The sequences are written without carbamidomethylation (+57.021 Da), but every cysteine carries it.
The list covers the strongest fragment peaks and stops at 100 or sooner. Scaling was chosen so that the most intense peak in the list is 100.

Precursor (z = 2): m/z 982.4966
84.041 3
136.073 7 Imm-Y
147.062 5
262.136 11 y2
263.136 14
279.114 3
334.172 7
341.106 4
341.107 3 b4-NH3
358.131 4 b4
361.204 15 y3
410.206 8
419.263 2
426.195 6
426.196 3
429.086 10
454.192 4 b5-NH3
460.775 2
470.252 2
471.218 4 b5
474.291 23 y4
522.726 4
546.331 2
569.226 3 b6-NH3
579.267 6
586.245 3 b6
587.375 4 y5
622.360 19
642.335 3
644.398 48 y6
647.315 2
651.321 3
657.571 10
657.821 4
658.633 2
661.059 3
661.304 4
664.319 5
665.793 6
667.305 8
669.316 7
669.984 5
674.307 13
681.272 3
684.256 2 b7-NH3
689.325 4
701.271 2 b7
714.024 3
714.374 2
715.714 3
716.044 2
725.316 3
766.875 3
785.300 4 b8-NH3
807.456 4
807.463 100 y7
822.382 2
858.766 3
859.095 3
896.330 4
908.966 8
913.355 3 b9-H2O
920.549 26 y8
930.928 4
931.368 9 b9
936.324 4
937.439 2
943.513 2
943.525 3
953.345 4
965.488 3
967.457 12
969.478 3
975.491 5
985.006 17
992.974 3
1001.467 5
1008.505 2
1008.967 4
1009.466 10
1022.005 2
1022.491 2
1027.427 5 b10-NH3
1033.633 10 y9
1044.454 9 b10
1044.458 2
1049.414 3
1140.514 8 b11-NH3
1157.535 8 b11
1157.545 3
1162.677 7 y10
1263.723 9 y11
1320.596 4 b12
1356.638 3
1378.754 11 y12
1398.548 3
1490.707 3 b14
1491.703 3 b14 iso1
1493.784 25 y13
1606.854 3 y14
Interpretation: QGGDIDDTELIYGIIVDK
Estimated confidence: 0.99
Mods: none
Calculated monoisotopic mass: 1962.9786 Da
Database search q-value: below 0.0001
Observed mass: 1962.979 Da

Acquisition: The sample was sourced from Cuniculiplasma divulgatum. The study asks how the acidophilic archaeon Cuniculiplasma divulgatum responds to a short cold shock. Triplicate exponential cultures grown at 37 °C were split; one half was placed at 0 °C for 3 h while the other half stayed at 37 °C, and intracellular proteomes were compared by label-free quantification. Conditions of this sample: strain: S5 (JCM 30642T); material: cells; medium: modified DSMZ medium 88. Proteolytic enzyme: trypsin.